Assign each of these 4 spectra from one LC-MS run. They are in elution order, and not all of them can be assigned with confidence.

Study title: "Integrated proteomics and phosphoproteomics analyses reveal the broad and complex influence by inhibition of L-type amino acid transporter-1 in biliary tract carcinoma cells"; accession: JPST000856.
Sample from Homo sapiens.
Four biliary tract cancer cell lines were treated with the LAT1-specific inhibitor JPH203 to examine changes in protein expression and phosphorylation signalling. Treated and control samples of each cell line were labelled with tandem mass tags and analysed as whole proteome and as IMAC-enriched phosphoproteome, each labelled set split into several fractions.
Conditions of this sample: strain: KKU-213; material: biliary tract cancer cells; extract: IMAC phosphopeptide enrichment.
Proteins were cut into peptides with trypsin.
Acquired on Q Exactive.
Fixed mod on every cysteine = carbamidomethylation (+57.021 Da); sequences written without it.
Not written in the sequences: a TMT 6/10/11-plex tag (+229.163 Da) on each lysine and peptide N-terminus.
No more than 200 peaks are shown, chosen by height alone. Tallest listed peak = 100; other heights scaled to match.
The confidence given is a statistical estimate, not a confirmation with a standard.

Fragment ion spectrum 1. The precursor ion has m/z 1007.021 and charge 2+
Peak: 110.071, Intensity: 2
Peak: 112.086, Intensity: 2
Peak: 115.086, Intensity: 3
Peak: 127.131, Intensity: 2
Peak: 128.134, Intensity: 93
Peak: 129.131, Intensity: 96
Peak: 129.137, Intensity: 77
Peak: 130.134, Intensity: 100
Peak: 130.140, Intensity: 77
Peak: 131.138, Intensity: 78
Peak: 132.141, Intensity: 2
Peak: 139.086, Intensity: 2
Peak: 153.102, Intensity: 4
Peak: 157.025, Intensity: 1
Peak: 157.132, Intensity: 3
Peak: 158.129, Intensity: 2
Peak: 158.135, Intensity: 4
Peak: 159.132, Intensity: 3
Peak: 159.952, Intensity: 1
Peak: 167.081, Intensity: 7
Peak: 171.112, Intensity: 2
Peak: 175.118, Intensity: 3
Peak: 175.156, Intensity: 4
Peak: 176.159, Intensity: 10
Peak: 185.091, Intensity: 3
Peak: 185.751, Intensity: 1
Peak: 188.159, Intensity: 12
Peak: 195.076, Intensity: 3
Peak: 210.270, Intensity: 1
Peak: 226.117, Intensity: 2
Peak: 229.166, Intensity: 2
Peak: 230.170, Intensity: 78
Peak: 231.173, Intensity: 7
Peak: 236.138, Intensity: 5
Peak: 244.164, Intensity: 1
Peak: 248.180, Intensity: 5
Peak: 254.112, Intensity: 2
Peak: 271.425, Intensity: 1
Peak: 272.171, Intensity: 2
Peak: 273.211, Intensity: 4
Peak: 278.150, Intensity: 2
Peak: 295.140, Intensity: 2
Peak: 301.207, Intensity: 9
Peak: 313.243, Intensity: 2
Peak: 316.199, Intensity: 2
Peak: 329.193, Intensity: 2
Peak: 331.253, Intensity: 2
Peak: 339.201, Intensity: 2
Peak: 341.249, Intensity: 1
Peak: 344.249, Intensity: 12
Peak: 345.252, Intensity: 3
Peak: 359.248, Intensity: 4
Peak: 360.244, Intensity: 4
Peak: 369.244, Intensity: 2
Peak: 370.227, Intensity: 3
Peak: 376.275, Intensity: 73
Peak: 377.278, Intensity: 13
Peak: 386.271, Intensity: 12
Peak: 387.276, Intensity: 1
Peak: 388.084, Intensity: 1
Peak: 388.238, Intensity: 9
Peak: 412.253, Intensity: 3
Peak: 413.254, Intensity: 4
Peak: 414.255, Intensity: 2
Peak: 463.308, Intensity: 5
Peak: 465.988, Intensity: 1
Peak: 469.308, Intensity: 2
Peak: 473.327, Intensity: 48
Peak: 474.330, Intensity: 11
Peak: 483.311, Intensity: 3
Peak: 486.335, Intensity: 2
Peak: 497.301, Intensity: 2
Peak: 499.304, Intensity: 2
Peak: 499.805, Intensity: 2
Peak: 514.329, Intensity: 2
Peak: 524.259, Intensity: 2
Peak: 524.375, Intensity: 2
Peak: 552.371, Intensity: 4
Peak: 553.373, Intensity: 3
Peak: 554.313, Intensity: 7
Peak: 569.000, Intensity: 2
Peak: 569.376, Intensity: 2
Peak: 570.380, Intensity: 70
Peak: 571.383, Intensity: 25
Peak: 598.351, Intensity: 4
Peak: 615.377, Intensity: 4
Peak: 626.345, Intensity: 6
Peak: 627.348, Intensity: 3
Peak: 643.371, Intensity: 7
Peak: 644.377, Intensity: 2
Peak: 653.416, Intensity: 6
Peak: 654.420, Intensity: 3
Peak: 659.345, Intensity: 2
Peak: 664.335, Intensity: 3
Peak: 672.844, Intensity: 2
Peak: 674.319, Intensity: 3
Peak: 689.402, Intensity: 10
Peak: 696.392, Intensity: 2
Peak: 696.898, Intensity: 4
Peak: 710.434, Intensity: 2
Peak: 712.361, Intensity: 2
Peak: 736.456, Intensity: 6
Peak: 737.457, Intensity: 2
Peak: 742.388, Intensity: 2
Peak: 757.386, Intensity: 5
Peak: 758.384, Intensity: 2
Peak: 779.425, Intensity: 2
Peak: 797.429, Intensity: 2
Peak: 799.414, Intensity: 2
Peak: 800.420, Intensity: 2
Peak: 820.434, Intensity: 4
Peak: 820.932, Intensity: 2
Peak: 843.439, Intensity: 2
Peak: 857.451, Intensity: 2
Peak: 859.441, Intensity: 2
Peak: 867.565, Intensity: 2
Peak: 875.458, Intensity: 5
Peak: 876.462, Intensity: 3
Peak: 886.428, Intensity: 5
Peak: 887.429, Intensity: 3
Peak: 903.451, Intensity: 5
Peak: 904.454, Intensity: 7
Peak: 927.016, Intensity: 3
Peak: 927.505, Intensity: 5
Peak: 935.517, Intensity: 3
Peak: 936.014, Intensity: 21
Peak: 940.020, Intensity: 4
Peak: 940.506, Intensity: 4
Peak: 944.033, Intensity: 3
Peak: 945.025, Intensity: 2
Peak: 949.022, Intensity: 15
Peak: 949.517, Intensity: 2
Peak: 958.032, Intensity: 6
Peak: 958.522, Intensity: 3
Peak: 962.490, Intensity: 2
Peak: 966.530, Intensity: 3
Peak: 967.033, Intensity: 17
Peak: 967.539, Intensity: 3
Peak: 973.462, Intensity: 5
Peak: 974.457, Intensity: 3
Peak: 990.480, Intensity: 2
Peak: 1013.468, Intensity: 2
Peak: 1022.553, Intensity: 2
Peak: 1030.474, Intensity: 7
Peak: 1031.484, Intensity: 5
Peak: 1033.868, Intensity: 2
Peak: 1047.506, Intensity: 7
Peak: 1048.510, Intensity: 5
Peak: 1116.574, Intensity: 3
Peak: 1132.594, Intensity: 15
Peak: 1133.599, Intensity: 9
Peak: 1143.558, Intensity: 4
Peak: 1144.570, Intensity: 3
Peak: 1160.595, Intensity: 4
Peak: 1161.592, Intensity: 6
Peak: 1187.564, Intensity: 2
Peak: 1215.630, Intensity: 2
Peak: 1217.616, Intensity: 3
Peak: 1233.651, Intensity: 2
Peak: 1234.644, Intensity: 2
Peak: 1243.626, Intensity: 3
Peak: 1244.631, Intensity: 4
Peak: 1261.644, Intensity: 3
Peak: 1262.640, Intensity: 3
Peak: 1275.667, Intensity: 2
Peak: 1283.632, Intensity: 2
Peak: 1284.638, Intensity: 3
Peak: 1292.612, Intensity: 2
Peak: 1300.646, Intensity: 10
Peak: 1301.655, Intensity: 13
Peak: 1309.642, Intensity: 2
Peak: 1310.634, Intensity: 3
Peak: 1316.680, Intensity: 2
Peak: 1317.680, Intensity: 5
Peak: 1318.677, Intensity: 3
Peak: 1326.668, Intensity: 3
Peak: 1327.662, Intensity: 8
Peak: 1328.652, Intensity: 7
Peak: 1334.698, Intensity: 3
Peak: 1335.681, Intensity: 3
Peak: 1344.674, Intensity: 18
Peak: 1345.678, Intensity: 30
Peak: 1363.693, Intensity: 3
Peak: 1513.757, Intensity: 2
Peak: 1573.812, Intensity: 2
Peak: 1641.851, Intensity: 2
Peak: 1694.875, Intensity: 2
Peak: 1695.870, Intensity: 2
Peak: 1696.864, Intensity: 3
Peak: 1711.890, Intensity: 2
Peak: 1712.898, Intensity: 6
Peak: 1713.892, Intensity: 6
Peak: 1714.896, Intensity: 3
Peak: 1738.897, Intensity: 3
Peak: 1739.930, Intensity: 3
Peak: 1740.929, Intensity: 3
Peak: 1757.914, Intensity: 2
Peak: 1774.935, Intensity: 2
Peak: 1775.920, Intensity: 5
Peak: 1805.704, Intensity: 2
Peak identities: 376.275 y1, 473.327 y2, 570.380 y3, 1022.553 y7, 386.271 b1, 514.329 b2, 643.371 b3, 903.451 b5, 990.480 b6, 1047.506 b7, 524.259 b7++, 1160.595 b8, 1261.644 b9, 359.248 y1-NH3, 552.371 y3-H2O, 653.416 y4-H3PO4, 497.301 b2-NH3, 626.345 b3-NH3, 757.386 b4-NH3, 886.428 b5-NH3, 973.462 b6-NH3, 1030.474 b7-NH3, 1143.558 b8-NH3, 1243.626 b9-H2O, 1344.674 b10-H3PO4, 672.844 b10-H3PO4++, 486.335 a2, 615.377 a3, 875.458 a5, 962.490 a6, 1132.594 a8, 1233.651 a9, 112.086 imm R-NH3, 230.170 intact tag, 127.131 reporter ion, 128.134 reporter ion, 129.131 reporter ion, 129.137 reporter ion, 130.134 reporter ion, 130.140 reporter ion, 131.138 reporter ion, 132.141 reporter ion 13C, 231.173 intact tag 13C, 377.278 y1 13C, 387.276 b1 13C, 474.330 y2 13C, 553.373 y3-H2O 13C, 571.383 y3 13C, 627.348 b3-NH3 13C, 644.377 b3 13C, 654.420 y4-H3PO4 13C, 758.384 b4-NH3 13C, 876.462 a5 13C, 887.429 b5-NH3 13C, 904.454 b5 13C, 974.457 b6-NH3 13C, 1031.484 b7-NH3 13C, 1048.510 b7 13C, 1133.599 a8 13C, 1144.570 b8-NH3 13C, 1161.592 b8 13C, 1234.644 a9 13C, 1244.631 b9-H2O 13C, 1262.640 b9 13C, 1345.678 b10-H3PO4 13C
Plausible peptides:
* RQEMESGITT(ph)PPK via the M+1 peak: confident, 99%

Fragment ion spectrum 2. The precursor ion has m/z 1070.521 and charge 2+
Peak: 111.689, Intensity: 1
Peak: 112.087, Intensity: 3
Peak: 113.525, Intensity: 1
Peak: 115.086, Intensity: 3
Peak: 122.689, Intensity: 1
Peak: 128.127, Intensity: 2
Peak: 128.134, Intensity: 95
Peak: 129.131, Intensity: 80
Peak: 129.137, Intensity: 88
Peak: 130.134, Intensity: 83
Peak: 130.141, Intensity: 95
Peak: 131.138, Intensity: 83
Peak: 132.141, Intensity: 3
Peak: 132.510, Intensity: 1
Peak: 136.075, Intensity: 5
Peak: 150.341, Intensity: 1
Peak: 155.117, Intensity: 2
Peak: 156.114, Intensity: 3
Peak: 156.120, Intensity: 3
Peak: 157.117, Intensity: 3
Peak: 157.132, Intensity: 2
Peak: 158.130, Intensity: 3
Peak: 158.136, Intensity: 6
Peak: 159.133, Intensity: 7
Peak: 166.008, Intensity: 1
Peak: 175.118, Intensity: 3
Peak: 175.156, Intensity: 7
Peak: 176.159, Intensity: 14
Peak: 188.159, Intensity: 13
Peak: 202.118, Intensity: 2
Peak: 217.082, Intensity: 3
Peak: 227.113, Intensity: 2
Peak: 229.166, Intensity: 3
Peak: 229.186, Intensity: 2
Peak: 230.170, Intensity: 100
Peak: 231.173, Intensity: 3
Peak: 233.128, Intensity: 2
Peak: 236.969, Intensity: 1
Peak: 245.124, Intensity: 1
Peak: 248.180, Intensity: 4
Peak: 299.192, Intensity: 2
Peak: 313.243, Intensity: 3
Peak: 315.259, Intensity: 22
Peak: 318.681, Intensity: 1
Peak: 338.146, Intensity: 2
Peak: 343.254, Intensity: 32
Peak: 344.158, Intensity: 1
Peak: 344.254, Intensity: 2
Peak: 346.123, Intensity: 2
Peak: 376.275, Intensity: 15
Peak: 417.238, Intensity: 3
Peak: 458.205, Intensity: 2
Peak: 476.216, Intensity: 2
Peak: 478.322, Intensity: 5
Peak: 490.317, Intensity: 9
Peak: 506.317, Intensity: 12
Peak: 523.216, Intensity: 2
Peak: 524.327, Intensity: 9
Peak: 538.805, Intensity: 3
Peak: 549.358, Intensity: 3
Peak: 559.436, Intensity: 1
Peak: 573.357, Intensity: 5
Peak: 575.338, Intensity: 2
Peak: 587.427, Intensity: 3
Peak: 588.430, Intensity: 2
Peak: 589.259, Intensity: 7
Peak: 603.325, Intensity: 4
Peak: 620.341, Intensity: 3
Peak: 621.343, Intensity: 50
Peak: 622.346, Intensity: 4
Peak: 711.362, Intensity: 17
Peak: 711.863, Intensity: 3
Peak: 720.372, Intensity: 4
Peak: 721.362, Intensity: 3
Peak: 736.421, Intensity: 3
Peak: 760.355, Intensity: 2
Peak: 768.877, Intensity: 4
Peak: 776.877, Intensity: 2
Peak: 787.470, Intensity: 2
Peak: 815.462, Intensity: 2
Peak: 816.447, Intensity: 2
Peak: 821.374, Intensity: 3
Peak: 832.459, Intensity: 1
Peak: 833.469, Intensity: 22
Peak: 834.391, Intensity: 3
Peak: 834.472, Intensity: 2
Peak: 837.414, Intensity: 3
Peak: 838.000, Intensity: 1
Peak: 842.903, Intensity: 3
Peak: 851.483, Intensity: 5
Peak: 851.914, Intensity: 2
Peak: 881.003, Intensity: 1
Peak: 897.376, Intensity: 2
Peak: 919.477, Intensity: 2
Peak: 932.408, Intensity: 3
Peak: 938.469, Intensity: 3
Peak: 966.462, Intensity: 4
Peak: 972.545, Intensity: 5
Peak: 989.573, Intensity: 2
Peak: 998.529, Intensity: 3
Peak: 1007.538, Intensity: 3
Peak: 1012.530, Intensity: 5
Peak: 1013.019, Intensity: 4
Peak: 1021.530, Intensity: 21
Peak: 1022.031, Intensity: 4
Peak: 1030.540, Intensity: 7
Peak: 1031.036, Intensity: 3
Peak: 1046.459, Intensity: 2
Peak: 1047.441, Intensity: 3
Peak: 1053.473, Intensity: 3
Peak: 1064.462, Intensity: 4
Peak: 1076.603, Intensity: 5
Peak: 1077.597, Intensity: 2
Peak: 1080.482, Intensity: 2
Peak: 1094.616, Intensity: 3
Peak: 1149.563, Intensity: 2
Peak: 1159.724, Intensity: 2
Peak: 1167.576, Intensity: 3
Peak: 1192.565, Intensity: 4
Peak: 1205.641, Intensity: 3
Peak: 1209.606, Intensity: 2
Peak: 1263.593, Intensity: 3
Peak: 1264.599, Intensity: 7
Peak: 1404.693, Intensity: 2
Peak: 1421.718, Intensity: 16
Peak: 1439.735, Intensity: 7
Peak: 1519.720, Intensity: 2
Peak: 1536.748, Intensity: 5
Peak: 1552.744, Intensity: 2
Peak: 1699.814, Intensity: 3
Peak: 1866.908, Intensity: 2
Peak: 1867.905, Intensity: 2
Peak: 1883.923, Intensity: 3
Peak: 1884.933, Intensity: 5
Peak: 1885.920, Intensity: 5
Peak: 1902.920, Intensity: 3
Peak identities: 376.275 y1, 490.317 y2, 851.483 y5, 1094.616 y7, 760.355 y10++, 343.254 b1, 506.317 b2, 621.343 b3, 573.357 y3-H2O, 736.421 y4-H2O, 833.469 y5-H2O, 989.573 y6-H2O, 1076.603 y7-H2O, 538.805 y7-H2O++, 1205.641 y8-H2O, 1421.718 y10-H3PO4, 711.362 y10-H3PO4++, 1536.748 y11-H3PO4, 768.877 y11-H3PO4++, 1699.814 y12-H3PO4, 1552.744 b11-H3PO4, 776.877 b11-H3PO4++, 315.259 a1, 478.322 a2, 1021.530 precursor-H3PO4++, 217.082 int. ES, 346.123 int. EES, 476.216 int. PYTN, 112.087 imm R-NH3, 136.075 imm Y, 230.170 intact tag, 128.127 reporter ion, 128.134 reporter ion, 129.131 reporter ion, 129.137 reporter ion, 130.134 reporter ion, 130.141 reporter ion, 131.138 reporter ion, 132.141 reporter ion 13C, 231.173 intact tag 13C, 344.254 b1 13C, 622.346 b3 13C, 711.863 y10-H3PO4++ 13C, 834.472 y5-H2O 13C, 1022.031 precursor-H3PO4++ 13C, 1077.597 y7-H2O 13C
Plausible peptides:
* LYN(deam)S(ph)EESRPYTNK: leaning, 80%
* something else: doubtful, 20%

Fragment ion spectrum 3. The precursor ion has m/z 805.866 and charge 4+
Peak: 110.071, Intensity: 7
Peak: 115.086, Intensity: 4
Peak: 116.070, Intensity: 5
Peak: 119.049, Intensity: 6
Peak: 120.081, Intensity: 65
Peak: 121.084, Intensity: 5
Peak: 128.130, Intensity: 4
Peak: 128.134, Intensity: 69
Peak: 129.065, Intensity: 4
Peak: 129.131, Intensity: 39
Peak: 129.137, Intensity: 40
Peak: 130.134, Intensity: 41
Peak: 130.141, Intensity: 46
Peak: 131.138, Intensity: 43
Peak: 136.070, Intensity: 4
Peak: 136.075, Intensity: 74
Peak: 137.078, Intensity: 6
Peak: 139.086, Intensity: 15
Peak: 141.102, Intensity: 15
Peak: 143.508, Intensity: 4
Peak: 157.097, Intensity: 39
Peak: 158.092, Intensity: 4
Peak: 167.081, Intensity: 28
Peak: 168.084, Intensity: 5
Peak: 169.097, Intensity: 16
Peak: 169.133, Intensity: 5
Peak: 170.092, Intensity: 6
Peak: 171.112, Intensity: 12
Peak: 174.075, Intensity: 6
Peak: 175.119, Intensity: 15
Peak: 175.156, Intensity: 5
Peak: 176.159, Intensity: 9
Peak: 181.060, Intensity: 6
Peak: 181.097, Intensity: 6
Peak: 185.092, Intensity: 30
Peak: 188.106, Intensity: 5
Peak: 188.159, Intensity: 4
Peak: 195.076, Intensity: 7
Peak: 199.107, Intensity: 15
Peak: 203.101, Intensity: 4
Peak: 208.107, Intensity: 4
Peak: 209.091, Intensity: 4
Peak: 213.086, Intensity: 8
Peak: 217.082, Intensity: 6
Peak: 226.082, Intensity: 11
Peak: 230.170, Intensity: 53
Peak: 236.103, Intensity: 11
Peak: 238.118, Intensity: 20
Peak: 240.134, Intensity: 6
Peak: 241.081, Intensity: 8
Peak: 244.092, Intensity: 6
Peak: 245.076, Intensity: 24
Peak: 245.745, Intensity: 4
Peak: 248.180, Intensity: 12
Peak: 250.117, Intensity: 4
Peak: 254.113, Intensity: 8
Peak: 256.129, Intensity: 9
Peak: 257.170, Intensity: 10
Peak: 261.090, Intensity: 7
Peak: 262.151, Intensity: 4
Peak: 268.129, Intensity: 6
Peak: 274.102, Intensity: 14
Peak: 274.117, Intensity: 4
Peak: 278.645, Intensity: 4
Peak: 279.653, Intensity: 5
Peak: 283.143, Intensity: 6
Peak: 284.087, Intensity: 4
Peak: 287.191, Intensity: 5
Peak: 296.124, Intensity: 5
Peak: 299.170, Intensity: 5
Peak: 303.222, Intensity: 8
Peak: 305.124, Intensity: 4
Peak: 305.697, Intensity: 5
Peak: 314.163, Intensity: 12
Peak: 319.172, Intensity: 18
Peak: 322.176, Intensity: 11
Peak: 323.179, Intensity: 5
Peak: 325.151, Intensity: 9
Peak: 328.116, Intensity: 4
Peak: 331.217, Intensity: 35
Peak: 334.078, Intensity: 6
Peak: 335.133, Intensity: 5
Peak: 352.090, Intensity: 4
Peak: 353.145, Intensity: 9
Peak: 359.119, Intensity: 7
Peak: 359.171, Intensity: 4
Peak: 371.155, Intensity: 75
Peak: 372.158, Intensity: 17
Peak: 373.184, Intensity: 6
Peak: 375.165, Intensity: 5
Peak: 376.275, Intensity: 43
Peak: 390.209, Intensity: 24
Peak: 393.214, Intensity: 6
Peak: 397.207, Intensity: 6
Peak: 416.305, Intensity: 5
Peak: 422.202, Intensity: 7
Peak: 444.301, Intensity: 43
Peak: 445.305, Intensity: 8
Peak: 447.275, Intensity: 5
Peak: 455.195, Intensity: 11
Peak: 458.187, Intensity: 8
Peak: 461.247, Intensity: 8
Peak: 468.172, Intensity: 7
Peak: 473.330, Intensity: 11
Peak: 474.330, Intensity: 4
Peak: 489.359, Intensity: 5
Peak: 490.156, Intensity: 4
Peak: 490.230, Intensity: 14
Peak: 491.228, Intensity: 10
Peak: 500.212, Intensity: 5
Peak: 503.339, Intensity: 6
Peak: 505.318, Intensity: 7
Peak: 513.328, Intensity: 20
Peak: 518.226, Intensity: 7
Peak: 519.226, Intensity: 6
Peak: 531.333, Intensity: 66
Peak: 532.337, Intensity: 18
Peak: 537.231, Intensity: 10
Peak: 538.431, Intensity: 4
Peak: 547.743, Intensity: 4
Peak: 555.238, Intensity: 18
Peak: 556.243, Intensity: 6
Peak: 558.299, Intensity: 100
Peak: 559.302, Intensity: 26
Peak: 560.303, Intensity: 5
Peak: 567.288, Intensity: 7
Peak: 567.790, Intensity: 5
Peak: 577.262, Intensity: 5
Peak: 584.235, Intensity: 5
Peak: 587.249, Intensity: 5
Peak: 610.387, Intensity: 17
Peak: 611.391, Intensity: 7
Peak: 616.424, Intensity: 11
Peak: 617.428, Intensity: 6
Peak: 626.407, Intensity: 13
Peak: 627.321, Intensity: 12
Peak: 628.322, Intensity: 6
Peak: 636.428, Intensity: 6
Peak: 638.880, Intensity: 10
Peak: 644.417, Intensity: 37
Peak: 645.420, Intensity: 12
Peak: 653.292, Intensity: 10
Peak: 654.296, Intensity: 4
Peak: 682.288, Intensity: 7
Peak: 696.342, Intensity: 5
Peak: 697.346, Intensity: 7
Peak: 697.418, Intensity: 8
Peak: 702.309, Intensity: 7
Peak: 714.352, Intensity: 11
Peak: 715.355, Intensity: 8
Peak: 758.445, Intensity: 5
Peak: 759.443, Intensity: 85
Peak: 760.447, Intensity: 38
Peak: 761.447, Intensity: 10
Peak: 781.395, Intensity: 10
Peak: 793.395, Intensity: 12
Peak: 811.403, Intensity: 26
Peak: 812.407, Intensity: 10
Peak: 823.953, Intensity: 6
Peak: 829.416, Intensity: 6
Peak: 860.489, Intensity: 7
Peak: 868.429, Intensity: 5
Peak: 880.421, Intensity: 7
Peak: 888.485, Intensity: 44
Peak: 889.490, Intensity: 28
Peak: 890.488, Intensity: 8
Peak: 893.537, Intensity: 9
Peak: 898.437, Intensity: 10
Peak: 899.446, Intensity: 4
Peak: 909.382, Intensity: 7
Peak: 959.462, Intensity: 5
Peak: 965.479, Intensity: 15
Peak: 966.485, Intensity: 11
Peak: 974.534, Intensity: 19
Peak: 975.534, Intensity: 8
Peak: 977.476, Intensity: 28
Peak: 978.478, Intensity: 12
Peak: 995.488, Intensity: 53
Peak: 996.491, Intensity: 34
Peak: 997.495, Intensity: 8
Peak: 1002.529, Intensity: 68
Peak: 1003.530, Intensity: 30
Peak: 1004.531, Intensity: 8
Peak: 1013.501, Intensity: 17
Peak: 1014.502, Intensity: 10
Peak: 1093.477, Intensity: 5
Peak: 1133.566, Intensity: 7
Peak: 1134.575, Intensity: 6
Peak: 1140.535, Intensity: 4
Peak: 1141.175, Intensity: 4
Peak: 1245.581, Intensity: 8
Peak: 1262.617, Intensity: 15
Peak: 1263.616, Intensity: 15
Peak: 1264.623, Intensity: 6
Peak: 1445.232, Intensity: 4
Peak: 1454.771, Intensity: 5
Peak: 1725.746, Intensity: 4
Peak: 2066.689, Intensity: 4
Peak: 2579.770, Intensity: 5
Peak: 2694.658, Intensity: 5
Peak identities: 175.119 y1, 262.151 y2, 319.172 y3, 390.209 y4, 461.247 y5, 558.299 y6, 279.653 y6++, 909.382 y9, 455.195 y9++, 702.309 y13++, 331.217 b1, 444.301 b2, 531.333 b3, 644.417 b4, 759.443 b5, 888.485 b6, 1002.529 b7, 1133.566 b8, 1262.617 b9, 158.092 y1-NH3, 373.184 y4-NH3, 627.321 y7-H3PO4, 314.163 y7-H3PO4++, 714.352 y8-H3PO4, 811.403 y9-H3PO4, 898.437 y10-H3PO4, 995.488 y11-H3PO4, 513.328 b3-H2O, 626.407 b4-H2O, 1245.581 b9-NH3, 303.222 a1, 416.305 a2, 503.339 a3, 616.424 a4, 860.489 a6, 974.534 a7, 129.065 int. AG, 141.102 int. PA-CO, 157.097 int. PS-CO, 167.081 int. PS-H2O, 169.097 int. PA, 171.112 int. PT-CO, 181.097 int. PT-H2O, 185.092 int. PS, 199.107 int. PT, 217.082 int. DE-CO, 226.082 int. EN-H2O, 238.118 int. PTG-H2O, 240.134 int. PAA, 244.092 int. EN, 245.076 int. DE, 256.129 int. PTG, 261.090 int. ME, 274.102 int. TGD, 334.078 int. PSS(ph)-H2O, 352.090 int. PSS(ph), 359.119 int. DEN, 371.155 int. PTGD, 490.156 int. DENM, 518.226 int. PTGDF, 555.238 int. PSPTGD, 120.081 imm F, 136.075 imm Y, 230.170 intact tag, 128.130 reporter ion, 128.134 reporter ion, 129.131 reporter ion, 129.137 reporter ion, 130.134 reporter ion, 130.141 reporter ion, 131.138 reporter ion, 121.084 imm F 13C, 137.078 imm Y 13C, 168.084 int. PS-H2O 13C, 372.158 int. PTGD 13C, 445.305 b2 13C, 519.226 int. PTGDF 13C, 532.337 b3 13C, 556.243 int. PSPTGD 13C, 559.302 y6 13C, 560.303 y6 13C2, 617.428 a4 13C, 628.322 y7-H3PO4 13C, 645.420 b4 13C, 715.355 y8-H3PO4 13C, 760.447 b5 13C, 761.447 b5 13C2, 812.407 y9-H3PO4 13C, 889.490 b6 13C, 890.488 b6 13C2, 899.446 y10-H3PO4 13C, 975.534 a7 13C, 996.491 y11-H3PO4 13C, 997.495 y11-H3PO4 13C2, 1003.530 b7 13C, 1004.531 b7 13C2, 1134.575 b8 13C, 1263.616 b9 13C, 1264.623 b9 13C2
Plausible peptides:
* TISIDENMEPSPTGDFYPSPSS(ph)PAAGSR via the M+1 peak: confident, 99%

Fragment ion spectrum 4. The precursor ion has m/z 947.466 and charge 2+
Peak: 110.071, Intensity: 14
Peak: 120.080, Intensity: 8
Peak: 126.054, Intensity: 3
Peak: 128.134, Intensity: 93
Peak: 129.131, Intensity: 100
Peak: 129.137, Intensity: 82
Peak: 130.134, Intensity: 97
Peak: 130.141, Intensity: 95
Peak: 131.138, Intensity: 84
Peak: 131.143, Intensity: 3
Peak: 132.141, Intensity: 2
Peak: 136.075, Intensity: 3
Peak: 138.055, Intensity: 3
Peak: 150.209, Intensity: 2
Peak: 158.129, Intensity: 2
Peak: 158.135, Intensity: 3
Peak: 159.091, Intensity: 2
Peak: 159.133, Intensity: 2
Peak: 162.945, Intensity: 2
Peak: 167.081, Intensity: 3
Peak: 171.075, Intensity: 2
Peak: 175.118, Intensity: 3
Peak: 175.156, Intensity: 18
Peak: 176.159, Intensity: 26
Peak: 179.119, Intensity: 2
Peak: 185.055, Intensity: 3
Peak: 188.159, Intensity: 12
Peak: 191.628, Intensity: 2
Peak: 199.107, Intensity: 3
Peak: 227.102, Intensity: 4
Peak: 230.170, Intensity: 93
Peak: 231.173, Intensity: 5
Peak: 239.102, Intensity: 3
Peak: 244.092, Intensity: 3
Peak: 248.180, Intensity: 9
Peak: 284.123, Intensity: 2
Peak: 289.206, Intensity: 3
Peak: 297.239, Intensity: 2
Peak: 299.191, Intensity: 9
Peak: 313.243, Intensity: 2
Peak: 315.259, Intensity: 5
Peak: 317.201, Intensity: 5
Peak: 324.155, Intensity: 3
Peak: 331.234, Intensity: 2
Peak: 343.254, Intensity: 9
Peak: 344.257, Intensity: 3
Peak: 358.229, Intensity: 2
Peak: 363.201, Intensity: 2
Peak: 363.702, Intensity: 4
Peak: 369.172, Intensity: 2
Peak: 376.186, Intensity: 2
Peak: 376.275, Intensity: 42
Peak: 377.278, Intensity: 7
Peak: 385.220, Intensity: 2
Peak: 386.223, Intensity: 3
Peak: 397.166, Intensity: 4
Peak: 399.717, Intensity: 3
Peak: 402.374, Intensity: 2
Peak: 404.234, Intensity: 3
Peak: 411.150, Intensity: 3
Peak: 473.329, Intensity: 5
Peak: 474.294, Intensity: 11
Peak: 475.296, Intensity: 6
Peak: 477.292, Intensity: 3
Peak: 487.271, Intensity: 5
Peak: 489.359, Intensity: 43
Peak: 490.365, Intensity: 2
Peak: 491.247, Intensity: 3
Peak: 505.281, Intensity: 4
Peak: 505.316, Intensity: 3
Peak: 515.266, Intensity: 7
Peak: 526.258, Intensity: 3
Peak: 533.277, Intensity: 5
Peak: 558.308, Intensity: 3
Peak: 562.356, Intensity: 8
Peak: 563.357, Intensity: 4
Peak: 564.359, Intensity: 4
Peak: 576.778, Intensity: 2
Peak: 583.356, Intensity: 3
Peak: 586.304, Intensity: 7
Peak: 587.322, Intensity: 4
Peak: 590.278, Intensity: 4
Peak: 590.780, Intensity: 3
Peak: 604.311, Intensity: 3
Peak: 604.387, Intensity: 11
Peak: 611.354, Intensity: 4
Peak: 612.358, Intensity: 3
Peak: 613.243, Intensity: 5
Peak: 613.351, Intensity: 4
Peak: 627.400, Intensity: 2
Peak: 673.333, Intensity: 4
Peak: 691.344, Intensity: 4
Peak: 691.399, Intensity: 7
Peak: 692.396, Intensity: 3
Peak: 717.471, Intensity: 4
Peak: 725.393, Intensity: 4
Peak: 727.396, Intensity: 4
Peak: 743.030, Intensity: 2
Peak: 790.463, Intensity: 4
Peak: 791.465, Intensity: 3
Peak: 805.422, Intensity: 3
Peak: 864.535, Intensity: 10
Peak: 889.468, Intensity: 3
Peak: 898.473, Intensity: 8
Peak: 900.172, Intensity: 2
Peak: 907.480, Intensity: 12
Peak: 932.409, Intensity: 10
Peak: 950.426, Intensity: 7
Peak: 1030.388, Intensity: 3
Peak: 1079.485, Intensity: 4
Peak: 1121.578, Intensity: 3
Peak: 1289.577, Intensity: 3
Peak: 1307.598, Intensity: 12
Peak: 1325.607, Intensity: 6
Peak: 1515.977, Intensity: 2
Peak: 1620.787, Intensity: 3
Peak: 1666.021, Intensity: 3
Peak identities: 376.275 y1, 489.359 y2, 604.387 y3, 717.471 y4, 864.535 y5, 317.201 b1, 404.234 b2, 533.277 b3, 604.311 b4, 691.344 b5, 1030.388 b8, 386.223 b2-H2O, 515.266 b3-H2O, 586.304 b4-H2O, 673.333 b5-H2O, 932.409 b8-H3PO4, 1079.485 b9-H3PO4, 1307.598 b11-H3PO4, 289.206 a1, 505.281 a3, 898.473 precursor-H3PO4++, 376.186 int. DFL, 120.080 imm F, 230.170 intact tag, 128.134 reporter ion, 129.131 reporter ion, 129.137 reporter ion, 130.134 reporter ion, 130.141 reporter ion, 131.138 reporter ion, 131.143 reporter ion, 132.141 reporter ion 13C, 231.173 intact tag 13C, 377.278 y1 13C, 490.365 y2 13C
Plausible peptides:
* SSEASS(ph)GDFLDLK: fairly confident, 90%
* SSEAS(ph)SGDFLDLK: doubtful, 10%
Too few site-determining ions to place the modification firmly.